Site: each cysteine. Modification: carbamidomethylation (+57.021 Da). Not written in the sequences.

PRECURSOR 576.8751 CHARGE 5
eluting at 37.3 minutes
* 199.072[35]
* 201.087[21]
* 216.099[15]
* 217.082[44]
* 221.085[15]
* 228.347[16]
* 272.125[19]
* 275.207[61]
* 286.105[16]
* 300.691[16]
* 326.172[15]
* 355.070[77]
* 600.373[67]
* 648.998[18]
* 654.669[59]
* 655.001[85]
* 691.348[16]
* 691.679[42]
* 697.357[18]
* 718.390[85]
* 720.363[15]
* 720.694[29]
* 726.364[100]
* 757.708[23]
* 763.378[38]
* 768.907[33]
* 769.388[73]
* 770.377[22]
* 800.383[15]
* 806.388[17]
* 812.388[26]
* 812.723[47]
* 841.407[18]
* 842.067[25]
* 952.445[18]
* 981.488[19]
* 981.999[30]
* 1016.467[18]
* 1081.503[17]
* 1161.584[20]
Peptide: AAESSEESQSNSHTPPRPDCLPLDKK (very likely, 90%)
Modifications: only the fixed ones
Formula: C118H190N36O46S
Error: +1.2 ppm
Matched intensity: 64%
Bond coverage: 11 of 25
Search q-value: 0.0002
Source protein: Tyrosine-protein phosphatase non-receptor type 12 (Ptpn12, P35831)
Position in protein: 506-531
Species: Mus musculus
Measured neutral mass: 2879.339 Da
Order taken from the database: A1-E3, S10-H13, P15-L21, P22-D24
Annotation: 199.07 -> int(ES-H2O); 201.09 -> int(AE); 216.10 -> int(SQ); 217.08 -> int(ES); 272.13 -> b3; 275.21 -> y2; 300.69 -> y5++; 326.17 -> int(PLD); 600.37 -> y5; 654.67 -> y17+++; 655.00 -> y17+++ isotope; 697.36 -> y18+++; 718.39 -> y12++; 726.36 -> y19+++; 768.91 -> y13++; 769.39 -> y20+++; 812.39 -> y21+++; 812.72 -> y21+++ isotope; 841.41 -> y22+++; 981.49 -> y17++

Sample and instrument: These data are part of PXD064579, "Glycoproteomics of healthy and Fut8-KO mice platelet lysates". The sample under study is from Mus musculus. The protease used was trypsin. Run on Orbitrap Exploris 480, fragmented with HCD.